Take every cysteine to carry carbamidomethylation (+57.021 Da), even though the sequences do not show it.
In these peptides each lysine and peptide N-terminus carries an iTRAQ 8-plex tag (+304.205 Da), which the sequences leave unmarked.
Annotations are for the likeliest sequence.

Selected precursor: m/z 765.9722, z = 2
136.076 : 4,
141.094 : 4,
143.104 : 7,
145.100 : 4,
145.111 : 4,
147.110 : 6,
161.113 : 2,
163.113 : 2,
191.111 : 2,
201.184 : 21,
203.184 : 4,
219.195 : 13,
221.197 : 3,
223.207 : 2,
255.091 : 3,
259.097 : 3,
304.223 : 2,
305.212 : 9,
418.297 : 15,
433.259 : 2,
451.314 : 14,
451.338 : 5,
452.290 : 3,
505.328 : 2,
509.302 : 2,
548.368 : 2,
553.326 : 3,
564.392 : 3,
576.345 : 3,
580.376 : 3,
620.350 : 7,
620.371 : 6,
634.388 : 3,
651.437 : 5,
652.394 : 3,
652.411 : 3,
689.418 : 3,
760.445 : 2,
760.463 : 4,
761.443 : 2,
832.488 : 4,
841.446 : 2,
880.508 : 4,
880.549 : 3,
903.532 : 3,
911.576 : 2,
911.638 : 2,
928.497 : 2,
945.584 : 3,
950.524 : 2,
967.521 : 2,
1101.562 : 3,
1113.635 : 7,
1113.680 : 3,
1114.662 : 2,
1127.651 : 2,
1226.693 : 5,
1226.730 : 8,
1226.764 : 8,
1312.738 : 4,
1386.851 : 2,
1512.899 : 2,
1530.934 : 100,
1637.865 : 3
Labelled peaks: 451.314 [y1], 564.392 [y2], 651.437 [y3], 911.576 [y5], 1113.635 [y7], 418.297 [b1], 505.328 [b2], 620.350 [b3], 880.508 [b5], 967.521 [b6], 305.212 [intact tag]
Proposed peptides:
1. ISDFLSLK 99%
Chemical formula: C57[13C]14H119N15[15N]2O19 | Cleavages seen: 6 of 7 | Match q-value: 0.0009 | Order taken from the database: F4-L5

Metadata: Sample species: Arachis hypogaea. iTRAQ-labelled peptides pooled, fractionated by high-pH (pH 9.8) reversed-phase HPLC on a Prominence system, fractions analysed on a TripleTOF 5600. Experimental condition: run type: fraction series; material: shell; extract: high-pH reversed-phase peptide fraction; itraq channels: mixed treatment conditions. The digesting enzyme was trypsin. The instrument used was TripleTOF 5600.